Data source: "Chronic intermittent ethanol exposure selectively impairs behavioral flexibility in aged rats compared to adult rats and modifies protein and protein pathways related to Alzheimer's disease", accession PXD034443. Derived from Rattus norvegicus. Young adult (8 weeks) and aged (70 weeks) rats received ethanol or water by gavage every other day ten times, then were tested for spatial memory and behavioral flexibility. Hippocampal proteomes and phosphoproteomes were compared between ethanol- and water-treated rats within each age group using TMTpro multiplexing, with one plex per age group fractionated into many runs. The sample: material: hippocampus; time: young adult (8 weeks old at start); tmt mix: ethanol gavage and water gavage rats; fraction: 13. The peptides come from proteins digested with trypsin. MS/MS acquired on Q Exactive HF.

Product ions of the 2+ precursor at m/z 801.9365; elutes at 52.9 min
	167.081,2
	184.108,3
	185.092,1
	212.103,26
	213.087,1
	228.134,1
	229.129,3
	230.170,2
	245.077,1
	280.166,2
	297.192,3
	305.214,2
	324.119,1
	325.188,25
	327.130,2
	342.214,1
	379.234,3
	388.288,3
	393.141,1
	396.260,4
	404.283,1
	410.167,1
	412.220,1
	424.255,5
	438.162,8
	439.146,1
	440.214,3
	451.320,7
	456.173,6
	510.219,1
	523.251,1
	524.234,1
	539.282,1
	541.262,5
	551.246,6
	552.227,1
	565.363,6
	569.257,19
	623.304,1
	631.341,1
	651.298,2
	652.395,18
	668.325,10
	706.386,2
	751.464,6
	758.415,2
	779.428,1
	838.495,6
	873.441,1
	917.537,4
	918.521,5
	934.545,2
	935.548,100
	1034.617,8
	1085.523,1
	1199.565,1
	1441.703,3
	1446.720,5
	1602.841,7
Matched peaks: 451.320 -> y1; 565.363 -> y2; 652.395 -> y3; 751.464 -> y4; 838.495 -> y5; 935.548 -> y6; 1034.617 -> y7; 245.077 -> b2; 456.173 -> b4; 569.257 -> b5; 668.325 -> b6; 917.537 -> y6-18; 918.521 -> y6-17; 324.119 -> b3-18; 438.162 -> b4-18; 439.146 -> b4-17; 551.246 -> b5-18; 552.227 -> b5-17; 651.298 -> b6-17; 541.262 -> a5; 167.081 -> internal PS-18; 184.108 -> internal PN-28; 185.092 -> internal PS; 212.103 -> internal PN; 213.087 -> internal DP; 228.134 -> internal NL; 325.188 -> internal PNL; 327.130 -> internal DPN; 424.255 -> internal PNLV; 440.214 -> internal DPNL; 305.214 -> intact tag
Candidate sequences: {"EDPNLVPSVSNK(tmtpro)": "almost certain"}
PTMs: a TMTpro tag on K12
Chemical formula: C63[13C]7H116N16[15N]2O24
Precursor error: -0.1 ppm
Share of listed intensity explained: 83%
Source protein: Cytochrome c oxidase subunit 5B, mitochondrial (Cox5b, P12075)
Protein positions: 75-86
Taxon: Rattus norvegicus